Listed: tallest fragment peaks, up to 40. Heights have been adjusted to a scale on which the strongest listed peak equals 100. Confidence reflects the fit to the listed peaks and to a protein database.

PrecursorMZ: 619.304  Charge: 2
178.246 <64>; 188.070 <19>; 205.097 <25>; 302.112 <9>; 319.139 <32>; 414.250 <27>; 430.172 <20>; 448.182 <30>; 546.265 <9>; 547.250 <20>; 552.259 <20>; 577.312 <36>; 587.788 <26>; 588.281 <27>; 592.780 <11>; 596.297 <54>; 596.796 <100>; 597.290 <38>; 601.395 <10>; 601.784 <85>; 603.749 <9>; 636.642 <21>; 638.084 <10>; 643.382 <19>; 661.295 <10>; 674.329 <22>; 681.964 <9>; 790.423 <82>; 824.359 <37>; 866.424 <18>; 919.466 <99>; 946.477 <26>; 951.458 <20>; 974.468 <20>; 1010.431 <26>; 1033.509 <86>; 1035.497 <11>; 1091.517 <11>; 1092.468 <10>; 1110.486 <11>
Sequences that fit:
- KVWYNVENW | near certain
Mods: none | Formula: C60H80N14O15 | Calculated mass: 1236.5928 Da | Explained intensity: 47% | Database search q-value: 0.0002 | Protein: DmX-like protein 1 (DMXL1, Q9Y485) | Protein's organism: Homo sapiens | Neutral mass: 1236.593 Da
Assignments: y1 (205.097) | y2-NH3 (302.112) | y2 (319.139) | b3 (414.250) | y3-H2O (430.172) | y3 (448.182) | y4 (547.250) | b4 (577.312) | y5 (661.295) | b5-NH3 (674.329) | b6 (790.423) | y6 (824.359) | b7 (919.466) | y7 (1010.431) | b8 (1033.509) | y8-NH3 (1092.468)

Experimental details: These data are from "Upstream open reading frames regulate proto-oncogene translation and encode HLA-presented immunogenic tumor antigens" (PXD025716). The sample is from Homo sapiens. The sample: material: CD34-enriched hematopoietic progenitor cells from mobilized blood; clinical group: benign (no hematological malignancy); extract: HLA class I peptides (W6/32 immunoaffinity); method: nano-LC-MS/MS, Orbitrap Fusion Lumos, CID, positive. No enzymatic digestion preceded the measurement of these peptides. Precursors were fragmented using CID.